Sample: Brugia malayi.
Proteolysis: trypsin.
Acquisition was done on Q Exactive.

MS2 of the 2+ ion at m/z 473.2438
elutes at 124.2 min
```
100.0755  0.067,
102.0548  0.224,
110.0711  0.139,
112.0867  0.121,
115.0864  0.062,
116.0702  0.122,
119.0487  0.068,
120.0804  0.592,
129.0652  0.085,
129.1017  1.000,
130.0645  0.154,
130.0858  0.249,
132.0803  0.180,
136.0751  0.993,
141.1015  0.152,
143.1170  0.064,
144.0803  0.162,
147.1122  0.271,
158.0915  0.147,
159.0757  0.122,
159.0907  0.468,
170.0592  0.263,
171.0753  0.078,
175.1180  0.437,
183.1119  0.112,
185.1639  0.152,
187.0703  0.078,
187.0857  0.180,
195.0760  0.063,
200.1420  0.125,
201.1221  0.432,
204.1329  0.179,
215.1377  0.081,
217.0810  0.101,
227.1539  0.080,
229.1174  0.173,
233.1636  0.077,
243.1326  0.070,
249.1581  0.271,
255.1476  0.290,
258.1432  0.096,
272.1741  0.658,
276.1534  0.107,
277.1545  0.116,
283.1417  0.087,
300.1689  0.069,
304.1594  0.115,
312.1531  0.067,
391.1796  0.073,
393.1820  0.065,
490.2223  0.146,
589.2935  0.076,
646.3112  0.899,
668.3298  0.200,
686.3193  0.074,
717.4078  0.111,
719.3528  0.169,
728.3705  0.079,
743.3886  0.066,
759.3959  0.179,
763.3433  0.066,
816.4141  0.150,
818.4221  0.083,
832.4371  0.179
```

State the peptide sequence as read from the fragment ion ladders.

With m/z 473.2438 and charge 2+, the precursor has a neutral mass of 944.473 Da.

The y series goes from the C-terminus, and its starting value is water plus a proton (19.018):
y1 175.1180: +156.1002 = R
y2 304.1594: +129.0414 = E
y 490.2223: +186.0629 = perhaps W, or A + D, or E + G (order unknown)
y 589.2935: +99.0712 = V
y 646.3112: +57.0177 = G
y 759.3959: +113.0847 = L/I
Subtract the last y ion from the whole peptide (MH+): 186.08 = W

From these steps alone: WLGV<186.0629>ER. L = Leu or Ile.

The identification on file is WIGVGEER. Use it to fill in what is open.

186.0629 Da is GE, whose residues add up to 186.064.
Whole peptide: calculated 944.472 Da, measured 944.473.

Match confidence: 99%
What each peak is: 175.1180 y1, 304.1594 y2, 490.2223 y4, 589.2935 y5, 646.3112 y6, 759.3959 y7, 300.1689 b2, 158.0915 y1-NH3, 272.1741 a2, 102.0548 imm(E), 112.0867 imm(R-NH3), 159.0907 imm(W)